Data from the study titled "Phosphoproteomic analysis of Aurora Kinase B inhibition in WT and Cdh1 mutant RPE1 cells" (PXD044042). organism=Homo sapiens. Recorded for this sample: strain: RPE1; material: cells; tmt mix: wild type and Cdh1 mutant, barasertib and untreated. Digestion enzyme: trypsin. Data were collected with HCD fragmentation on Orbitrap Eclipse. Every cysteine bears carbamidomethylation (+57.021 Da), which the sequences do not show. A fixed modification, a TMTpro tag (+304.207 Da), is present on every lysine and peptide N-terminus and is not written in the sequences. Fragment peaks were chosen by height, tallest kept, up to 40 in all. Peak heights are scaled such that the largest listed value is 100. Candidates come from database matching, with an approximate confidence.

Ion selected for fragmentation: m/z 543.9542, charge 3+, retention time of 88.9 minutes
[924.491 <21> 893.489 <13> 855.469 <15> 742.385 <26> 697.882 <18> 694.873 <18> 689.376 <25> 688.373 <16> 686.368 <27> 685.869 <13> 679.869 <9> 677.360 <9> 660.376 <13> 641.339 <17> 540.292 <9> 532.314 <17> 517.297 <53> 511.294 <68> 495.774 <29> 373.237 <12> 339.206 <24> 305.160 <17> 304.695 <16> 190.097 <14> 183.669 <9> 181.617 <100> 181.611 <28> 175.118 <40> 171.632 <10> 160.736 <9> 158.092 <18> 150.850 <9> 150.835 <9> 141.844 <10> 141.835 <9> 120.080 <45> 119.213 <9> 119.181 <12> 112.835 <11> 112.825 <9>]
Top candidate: FRS(ph)LTTAFFR
Probability correct: 99%
PTMs: phosphorylation on S3 | Formula: C67[13C]7H114N17[15N]2O20P | Monoisotopic mass: 1628.8401 Da | Matched intensity: 40% | Bonds covered: 6 of 9 | Neutral mass: 1628.841 Da
Labelled peaks: [(511.294, "parent-H3PO4 3+"), (120.080, "imm F"), (175.118, "y1"), (742.385, "y6"), (339.206, "b3-H3PO4 2+"), (924.491, "y8-H3PO4"), (158.092, "y1-NH3"), (532.314, "b7-H3PO4 2+"), (641.339, "y5"), (305.160, "y2-NH3"), (304.695, "b2 2+"), (855.469, "y7"), (540.292, "y4")]